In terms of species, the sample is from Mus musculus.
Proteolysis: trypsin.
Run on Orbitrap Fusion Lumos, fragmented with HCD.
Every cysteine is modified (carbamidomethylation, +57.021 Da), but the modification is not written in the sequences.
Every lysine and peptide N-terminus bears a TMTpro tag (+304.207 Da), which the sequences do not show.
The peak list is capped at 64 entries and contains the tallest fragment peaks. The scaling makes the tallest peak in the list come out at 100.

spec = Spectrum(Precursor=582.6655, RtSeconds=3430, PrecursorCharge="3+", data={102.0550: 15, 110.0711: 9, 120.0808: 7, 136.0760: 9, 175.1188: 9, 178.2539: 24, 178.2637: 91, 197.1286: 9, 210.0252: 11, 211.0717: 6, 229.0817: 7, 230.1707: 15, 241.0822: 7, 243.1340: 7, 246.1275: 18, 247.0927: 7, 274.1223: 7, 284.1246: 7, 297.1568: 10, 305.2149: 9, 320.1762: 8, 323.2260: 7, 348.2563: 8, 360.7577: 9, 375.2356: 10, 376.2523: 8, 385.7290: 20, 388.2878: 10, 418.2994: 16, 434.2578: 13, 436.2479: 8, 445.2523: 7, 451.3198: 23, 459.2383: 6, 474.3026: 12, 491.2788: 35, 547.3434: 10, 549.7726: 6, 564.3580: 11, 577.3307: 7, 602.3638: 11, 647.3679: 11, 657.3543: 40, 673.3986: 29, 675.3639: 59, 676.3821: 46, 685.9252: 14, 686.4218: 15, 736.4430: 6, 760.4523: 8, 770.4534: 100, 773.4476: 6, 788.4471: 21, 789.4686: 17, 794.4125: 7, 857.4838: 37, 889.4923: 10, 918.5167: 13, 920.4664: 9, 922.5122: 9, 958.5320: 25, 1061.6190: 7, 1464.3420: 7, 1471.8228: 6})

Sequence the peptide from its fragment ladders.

Precursor m/z 582.6655 at 3+ works out to 1744.975 Da neutral mass.

y ions in order from the C-terminus, measured from water plus a proton (19.018):
y1 175.1188: +156.1010 = R
y3 375.2356: +200.1168 = a gap (could be L/I + S, or T + V, in either order)
y4 474.3026: +99.0670 = V
y5 602.3638: +128.0612 = Q
y6 673.3986: +71.0348 = A
y7 770.4534: +97.0548 = P
y8 857.4838: +87.0304 = S
y9 958.5320: +101.0482 = T
Difference between MH+ and the last y ion: 787.45 = an unassigned stretch

With a proton (1.007) as the starting point, the b ladder from the N-terminus reads:
b1 434.2578: +433.2505 = E with the terminal +304.21
b2 491.2788: +57.0210 = G
b4 675.3639: +184.0851 = a gap (could be P + S, in either order)
b5 788.4471: +113.0832 = L/I
b6 889.4923: +101.0452 = T

Combined: EG<184.0851>LTSPAQV<200.1168>R. These steps give only the mass of each gap. Any L could be I.

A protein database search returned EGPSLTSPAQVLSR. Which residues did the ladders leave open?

184.0851 = PS (calculated 184.085)
200.1168 = LS (calculated 200.116)
Peptide mass: 1744.964 Da (calculated).

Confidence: 0.99
Marked peaks: y7+ = 770.4534, b4+ = 675.3639, b4-H2O+ = 657.3543, y8+ = 857.4838, b2+ = 491.2788, y6+ = 673.3986, y9+ = 958.5320, b5+ = 788.4471, y7++ = 385.7290, Imm-E = 102.0550, b1+ = 434.2578, y4+ = 474.3026, a4+ = 647.3679, y5+ = 602.3638, b6+ = 889.4923, int(PAQ) = 297.1568, y3+ = 375.2356, y1+ = 175.1188, cleaved tag = 305.2149, a5+ = 760.4523